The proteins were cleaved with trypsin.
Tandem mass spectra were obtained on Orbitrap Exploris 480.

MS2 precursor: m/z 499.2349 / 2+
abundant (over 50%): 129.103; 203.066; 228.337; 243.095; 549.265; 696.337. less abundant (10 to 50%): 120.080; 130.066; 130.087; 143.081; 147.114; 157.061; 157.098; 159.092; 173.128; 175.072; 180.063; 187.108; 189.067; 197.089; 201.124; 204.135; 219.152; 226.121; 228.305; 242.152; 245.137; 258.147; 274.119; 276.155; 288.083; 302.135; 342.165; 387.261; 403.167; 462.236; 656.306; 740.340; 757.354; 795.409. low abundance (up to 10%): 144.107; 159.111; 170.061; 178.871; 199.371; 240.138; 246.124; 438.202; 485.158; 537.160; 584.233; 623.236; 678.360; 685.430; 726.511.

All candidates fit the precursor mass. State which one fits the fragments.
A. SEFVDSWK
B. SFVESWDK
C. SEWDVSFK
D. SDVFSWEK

Answer: D
Matched fragment ions of the b and y series: 1 for A, 1 for B, 2 for C and 8 for D.

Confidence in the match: 0.99
Fragment matches:
147.114 → y1
276.155 → y2
462.236 → y3
549.265 → y4
696.337 → y5
795.409 → y6
203.066 → b2
302.135 → b3
129.103 → y1-H2O
130.087 → y1-NH3
258.147 → y2-H2O
175.072 → a2
120.080 → imm(F)
159.092 → imm(W)